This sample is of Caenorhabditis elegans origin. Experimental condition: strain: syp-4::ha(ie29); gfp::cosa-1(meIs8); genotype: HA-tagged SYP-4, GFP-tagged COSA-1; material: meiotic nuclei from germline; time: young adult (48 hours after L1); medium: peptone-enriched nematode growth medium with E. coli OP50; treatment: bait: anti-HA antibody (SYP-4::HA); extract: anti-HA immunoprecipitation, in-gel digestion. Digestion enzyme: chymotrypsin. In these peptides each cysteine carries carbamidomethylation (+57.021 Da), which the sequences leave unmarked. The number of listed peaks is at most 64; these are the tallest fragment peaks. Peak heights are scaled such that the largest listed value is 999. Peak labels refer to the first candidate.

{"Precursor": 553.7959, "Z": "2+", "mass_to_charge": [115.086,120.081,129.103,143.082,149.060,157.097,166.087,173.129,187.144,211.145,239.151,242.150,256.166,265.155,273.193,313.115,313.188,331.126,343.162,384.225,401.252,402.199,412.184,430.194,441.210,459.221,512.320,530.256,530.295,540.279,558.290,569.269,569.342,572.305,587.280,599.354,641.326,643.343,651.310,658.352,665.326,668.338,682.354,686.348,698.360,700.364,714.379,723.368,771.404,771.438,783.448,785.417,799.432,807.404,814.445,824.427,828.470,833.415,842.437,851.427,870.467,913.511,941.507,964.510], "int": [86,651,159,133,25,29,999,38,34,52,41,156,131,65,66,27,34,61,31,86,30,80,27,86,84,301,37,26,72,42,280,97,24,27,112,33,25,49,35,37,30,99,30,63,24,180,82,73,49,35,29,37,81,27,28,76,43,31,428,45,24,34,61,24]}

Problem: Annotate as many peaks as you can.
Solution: 166.087 is y1, 265.155 is y2, 723.368 is y7, 851.427 is y8, 964.510 is y9, 143.082 is b2, 256.166 is b3, 384.225 is b4, 512.320 is b5, 599.354 is b6, 714.379 is b7, 785.417 is b8, 842.437 is b9, 941.507 is b10, 833.415 is y8-H2O, 824.427 is b9-H2O, 115.086 is a2, 814.445 is a9, 913.511 is a10, 129.103 is GV-CO internal, 157.097 is GV internal, 242.150 is LQ internal, 313.188 is ALQ internal, 331.126 is SDAG internal, 343.162 is DAGV internal, 402.199 is KSDA internal, 459.221 is QKSD internal, 120.081 is immonium F

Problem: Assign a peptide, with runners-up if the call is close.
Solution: AALQKSDAGVF
Confidence: high
Other possibilities: n/a

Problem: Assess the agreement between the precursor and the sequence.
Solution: A theoretical m/z of 553.7957 puts the error at +0.4 ppm.

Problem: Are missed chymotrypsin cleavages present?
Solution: After L3; 1 in total.

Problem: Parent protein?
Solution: Methylcrotonoyl-CoA carboxylase subunit alpha, mitochondrial (mccc-1, O45430), residues 485 to 495.

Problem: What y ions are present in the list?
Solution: y1, y2, y7, y8 and y9.